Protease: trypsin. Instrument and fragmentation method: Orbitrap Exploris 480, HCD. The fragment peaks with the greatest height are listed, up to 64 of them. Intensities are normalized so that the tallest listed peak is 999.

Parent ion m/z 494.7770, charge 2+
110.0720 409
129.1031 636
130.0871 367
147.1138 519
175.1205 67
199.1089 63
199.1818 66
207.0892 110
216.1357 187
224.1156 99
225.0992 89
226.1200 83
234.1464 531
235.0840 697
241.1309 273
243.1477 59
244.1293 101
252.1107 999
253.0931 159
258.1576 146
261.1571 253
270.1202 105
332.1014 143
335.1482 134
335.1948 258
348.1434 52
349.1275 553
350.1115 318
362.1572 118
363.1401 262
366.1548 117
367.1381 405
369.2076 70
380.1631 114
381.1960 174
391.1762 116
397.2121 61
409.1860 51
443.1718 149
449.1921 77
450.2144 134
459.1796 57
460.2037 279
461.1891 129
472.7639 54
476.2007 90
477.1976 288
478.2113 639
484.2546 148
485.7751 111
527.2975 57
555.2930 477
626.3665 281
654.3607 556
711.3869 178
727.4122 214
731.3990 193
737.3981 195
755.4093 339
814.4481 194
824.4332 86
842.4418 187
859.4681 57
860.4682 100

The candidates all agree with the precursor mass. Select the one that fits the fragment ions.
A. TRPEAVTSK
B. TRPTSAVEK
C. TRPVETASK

TRPEAVTSK, option A.

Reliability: 99%
Fragment matches: 129.10 y1-H2O, 654.36 b6, 234.15 y2, 147.11 y1, 555.29 b5, 130.09 y1-NH3, 755.41 b7, 626.37 a6, 241.13 b2-NH3, 335.19 y3, 727.41 a7, 737.40 b7-H2O, 814.45 a8, 731.40 y7, 842.44 b8, 216.14 y2-H2O, 484.25 b4, 258.16 b2, 485.78 precursor-H2O(2+), 824.43 b8-H2O, 397.21 internal-PEAV, 527.30 a5